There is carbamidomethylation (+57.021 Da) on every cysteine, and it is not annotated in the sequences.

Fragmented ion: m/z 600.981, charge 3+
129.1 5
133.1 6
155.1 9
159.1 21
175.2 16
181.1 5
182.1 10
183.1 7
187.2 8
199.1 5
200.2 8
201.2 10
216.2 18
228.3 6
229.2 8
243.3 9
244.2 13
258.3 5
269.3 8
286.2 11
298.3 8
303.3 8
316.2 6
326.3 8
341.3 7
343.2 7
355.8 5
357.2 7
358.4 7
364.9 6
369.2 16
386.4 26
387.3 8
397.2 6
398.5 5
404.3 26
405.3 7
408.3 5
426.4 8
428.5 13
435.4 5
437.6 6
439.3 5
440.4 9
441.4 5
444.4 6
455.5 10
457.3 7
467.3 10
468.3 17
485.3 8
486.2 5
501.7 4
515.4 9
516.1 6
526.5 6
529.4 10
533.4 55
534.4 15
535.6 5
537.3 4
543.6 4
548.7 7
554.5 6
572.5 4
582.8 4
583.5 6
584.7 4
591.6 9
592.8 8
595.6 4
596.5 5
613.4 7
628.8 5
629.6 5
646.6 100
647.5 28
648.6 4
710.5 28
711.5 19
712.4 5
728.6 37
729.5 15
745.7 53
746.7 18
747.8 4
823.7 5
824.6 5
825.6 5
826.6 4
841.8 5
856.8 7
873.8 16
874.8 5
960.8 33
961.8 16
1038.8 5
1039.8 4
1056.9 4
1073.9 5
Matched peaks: y1 (175.2), y2 (303.3), y3 (404.3), y4 (533.4), y5 (646.6), y6 (745.7), y7 (873.8), y7^2+ (437.6), y8 (960.8), y9 (1073.9), b2 (200.2), b3 (386.4), b4 (485.3), b5 (613.4), b6 (728.6), y4-H2O (515.4), y7-H2O^2+ (428.5), b4-NH3 (468.3), b6-H2O (710.5), a3 (358.4), immonium W (159.1), b3 iso1 (387.3), y3 iso1 (405.3), y4 iso1 (534.4), y5 iso1 (647.5), b6 iso1 (729.5), y6 iso1 (746.7), y7 iso1 (874.8), y8 iso1 (961.8)
Ranked matches:
- QAWVQDISQVLETQR [0.99]
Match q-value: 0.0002
Measured neutral mass: 1799.921 Da
Order not shown by the fragments: Q1-A2

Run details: The sample analysed here came from Sus scrofa domesticus. Experimental condition: strain: Yorkshire; material: seminal plasma extracellular vesicles; extract: ultracentrifugation-isolated vesicles, urea lysis, FASP trypsin digest. Enzymatic digestion was performed using trypsin. Peptides were fragmented with HCD and the spectra were recorded on Orbitrap Fusion. Low-resolution MS/MS; allow 0.5 m/z on fragment masses.